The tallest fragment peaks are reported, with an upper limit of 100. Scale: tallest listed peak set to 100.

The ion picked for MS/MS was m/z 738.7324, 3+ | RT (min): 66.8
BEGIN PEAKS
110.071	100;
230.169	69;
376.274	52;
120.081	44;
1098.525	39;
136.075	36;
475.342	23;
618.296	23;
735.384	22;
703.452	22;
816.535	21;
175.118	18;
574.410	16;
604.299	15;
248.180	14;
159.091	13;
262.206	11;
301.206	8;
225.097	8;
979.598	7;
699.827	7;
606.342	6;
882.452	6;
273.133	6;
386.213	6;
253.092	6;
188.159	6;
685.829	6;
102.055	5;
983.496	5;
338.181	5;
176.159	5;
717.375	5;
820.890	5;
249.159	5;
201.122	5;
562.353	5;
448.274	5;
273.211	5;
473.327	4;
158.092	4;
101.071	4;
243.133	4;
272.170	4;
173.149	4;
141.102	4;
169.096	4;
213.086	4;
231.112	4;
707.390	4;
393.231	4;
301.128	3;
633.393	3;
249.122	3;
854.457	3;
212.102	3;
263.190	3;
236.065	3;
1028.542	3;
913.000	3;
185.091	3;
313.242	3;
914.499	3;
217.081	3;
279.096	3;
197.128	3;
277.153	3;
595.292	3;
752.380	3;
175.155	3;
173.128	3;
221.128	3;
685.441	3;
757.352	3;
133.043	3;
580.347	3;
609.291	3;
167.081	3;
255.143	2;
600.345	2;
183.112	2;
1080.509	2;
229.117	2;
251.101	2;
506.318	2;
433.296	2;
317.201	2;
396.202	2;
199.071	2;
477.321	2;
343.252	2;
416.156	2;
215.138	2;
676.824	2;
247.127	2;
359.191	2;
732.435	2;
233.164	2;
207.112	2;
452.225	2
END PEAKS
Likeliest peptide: (tmt)-AFGTEFTDHYIEVVK(tmt), confident
Chemical formula: C98[13C]8H158N20[15N]2O29
Mass error: -0.9 ppm
Intensity explained: 72%
Backbone bonds with an ion: 13 of 14
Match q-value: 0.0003
Order not shown by the fragments: G3-T4
Fragment assignments: E immonium 102.055, H immonium 110.071, F immonium 120.081, Y immonium 136.075, internal-TD-H2O 199.071, internal-EV-CO 201.122, internal-IE-CO 215.138, internal-TD 217.081, internal-FT-CO 221.128, internal-DH-CO 225.097, internal-EV 229.117, tag ion 230.169, internal-FT-H2O 231.112, internal-IE 243.133, internal-FT 249.122, internal-YI-CO 249.159, internal-DH 253.092, internal-HY-CO 273.133, a1 273.211, internal-YI 277.153, internal-HY 301.128, b1 301.206, y1 376.274, internal-DHY 416.156, b2 448.274, y2 475.342, y3 574.410, b4 606.342, b9-H2O++ 609.291, b9++ 618.296, y4-H2O 685.441, b10++ 699.827, y4 703.452, a5 707.390, b5-H2O 717.375, b5 735.384, y5 816.535, b12++ 820.890, a6 854.457, b6 882.452, y6 979.598, b7 983.496, b8-H2O 1080.509, b8 1098.525

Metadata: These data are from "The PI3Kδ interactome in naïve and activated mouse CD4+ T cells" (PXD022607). The sample was sourced from Mus musculus. Sample conditions: material: CD4+ T cell blasts; extract: streptavidin affinity purification; mixed: p110δ-AviTag vs control pull-down, unstimulated vs TCR-stimulated. The proteins were cleaved with trypsin. Acquisition: HCD on Q Exactive Plus.